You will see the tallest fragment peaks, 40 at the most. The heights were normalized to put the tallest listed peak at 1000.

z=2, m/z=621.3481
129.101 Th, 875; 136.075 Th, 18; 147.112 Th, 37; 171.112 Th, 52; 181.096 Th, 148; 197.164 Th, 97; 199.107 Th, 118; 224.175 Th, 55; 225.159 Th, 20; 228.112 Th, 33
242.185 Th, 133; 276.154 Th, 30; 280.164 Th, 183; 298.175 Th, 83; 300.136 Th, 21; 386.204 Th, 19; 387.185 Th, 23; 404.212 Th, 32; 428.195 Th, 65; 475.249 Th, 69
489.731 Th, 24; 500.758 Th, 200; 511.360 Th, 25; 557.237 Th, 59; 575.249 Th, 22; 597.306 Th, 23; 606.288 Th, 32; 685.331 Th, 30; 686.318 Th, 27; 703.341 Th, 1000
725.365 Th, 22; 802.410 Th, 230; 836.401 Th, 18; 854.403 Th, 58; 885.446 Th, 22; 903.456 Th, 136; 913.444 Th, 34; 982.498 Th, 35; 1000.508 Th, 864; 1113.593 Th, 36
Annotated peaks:
147.112 → y1 +K
276.154 → y2 +E
404.212 → y3 +Q
475.249 → y4 +A
606.288 → y5 +M
703.341 → y6 +P
802.410 → y7 +V
903.456 → y8 +T
1000.508 → y9 +P
500.758 → y9++
1113.593 → y10 +I
242.185 → b2 +KI
129.101 → y1-H2O
386.204 → y3-H2O
387.185 → y3-NH3
685.331 → y6-H2O
686.318 → y6-NH3
885.446 → y8-H2O
982.498 → y9-H2O
224.175 → b2-H2O
225.159 → b2-NH3
171.112 → internal-PT-CO
181.096 → internal-PT-H2O
199.107 → internal-PT
280.164 → internal-PTV-H2O
298.175 → internal-PTV
300.136 → internal-PMA
428.195 → internal-PMAQ
557.237 → internal-PMAQE
597.306 → internal-PTVPMA
Suggested sequence: KIPTVPMAQEK
How sure: almost certain
Lower-ranked matches: none close
Mods: none
Monoisotopic mass: 1240.6849 Da
Precursor mass error: -2.7 ppm
Explained intensity: 93%
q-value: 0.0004
Protein's organism: Flavobacterium johnsoniae
Termini: one end was not made by the enzyme

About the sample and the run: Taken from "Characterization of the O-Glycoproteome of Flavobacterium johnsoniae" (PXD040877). Sample source (organism): Flavobacterium johnsoniae UW101. Sample details: strain: UW101; extract: SDS-PAGE gel bands, trypsin digest. The enzyme used for digestion was trypsin. The mass spectrometer was Orbitrap Fusion Lumos.